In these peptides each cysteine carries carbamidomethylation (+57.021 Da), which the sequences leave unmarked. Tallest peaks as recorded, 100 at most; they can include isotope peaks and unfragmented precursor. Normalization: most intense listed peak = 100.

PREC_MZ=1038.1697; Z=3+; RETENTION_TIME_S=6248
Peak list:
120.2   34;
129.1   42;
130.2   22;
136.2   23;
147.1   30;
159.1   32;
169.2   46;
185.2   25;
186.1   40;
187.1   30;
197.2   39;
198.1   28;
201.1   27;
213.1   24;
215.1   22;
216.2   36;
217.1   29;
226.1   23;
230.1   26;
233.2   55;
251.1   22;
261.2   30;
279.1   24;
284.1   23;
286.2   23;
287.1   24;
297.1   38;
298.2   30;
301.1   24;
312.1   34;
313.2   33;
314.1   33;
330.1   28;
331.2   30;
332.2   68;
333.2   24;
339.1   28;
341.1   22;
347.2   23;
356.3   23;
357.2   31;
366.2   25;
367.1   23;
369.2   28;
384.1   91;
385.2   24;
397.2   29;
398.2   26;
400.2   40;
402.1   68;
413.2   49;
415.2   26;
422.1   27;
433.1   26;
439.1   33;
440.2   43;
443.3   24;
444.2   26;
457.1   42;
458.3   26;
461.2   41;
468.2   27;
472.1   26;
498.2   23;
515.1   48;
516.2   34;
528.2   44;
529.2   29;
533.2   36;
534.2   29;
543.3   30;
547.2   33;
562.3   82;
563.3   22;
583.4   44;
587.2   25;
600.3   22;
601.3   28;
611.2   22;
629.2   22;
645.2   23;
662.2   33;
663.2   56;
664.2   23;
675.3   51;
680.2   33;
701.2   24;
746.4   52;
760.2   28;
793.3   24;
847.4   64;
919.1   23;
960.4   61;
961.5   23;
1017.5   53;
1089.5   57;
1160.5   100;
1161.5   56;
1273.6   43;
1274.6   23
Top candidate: ADNTMFIGNDPVTDDTMIAELTALTEGKK picked at isotope +1
Confidence: 90%
PTMs: none; Theoretical neutral mass: 3110.4788 Da; Explained intensity: 36%; Bonds covered: 16 of 28; Observed mass: 3111.487 Da (M+1 peak)
Assignments: 147.1 y1, 332.2 y3, 461.2 y4, 562.3 y5, 675.3 y6, 746.4 y7, 847.4 y8, 960.4 y9, 1089.5 y10, 1273.6 y12, 919.1 y17++, 301.1 b3, 402.1 b4, 533.2 b5, 680.2 b6, 793.3 b7, 314.1 y3-H2O, 444.2 y4-NH3, 384.1 b4-H2O, 515.1 b5-H2O, 662.2 b6-H2O, 159.1 a2, 1160.5 y11 or y22++, 120.2 imm F, 385.2 b4-H2O iso1, 563.3 y5 iso1, 961.5 y9 iso1, 1274.6 y12 iso1

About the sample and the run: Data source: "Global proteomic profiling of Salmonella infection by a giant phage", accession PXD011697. Origin (species): Salmonella phage SPN3US. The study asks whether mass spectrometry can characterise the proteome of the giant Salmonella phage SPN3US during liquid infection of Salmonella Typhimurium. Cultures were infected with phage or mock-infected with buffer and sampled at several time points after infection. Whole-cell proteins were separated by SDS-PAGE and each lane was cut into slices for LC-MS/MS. Recorded for this sample: material: cells; medium: M9CA medium with glucose. Peptides were produced with trypsin as the protease. Analysis was carried out on Orbitrap Fusion Lumos. The fragment scans are low resolution (about ±0.5 m/z).